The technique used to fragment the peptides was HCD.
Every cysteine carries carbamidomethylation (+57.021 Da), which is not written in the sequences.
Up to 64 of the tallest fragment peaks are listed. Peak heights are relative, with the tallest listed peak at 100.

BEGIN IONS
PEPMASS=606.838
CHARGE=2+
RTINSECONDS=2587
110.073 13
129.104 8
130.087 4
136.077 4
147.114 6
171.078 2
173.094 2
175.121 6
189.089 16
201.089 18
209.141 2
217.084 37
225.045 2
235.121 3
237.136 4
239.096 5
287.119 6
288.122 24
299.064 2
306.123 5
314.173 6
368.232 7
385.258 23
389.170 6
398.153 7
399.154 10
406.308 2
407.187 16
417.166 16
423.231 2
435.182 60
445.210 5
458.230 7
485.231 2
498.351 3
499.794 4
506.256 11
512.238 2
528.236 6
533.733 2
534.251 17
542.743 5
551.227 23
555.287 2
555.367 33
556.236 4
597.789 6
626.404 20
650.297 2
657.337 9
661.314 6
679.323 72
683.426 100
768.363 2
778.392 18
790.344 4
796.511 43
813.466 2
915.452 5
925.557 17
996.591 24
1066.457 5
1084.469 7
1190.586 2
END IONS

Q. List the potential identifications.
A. SEAELGAGLPLR
Match probability: 99%

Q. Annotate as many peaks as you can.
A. 175.121 (y1) | 385.258 (y3) | 555.367 (y5) | 626.404 (y6) | 683.426 (y7) | 796.511 (y8) | 925.557 (y9) | 996.591 (y10) | 217.084 (b2) | 288.122 (b3) | 417.166 (b4) | 368.232 (y3-NH3) | 399.154 (b4-H2O) | 512.238 (b5-H2O) | 189.089 (a2) | 389.170 (a4) | 173.094 (int(EA-CO)) | 201.089 (int(EA)) | 314.173 (int(AEL))

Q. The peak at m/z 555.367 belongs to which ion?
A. m/z 555.367: y5, the last 5 residues (GLPLR), charge 1+.

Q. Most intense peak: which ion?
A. The peak at m/z 683.426 is the ion y7, which here means the last 7 residues (GAGLPLR), charge 1+.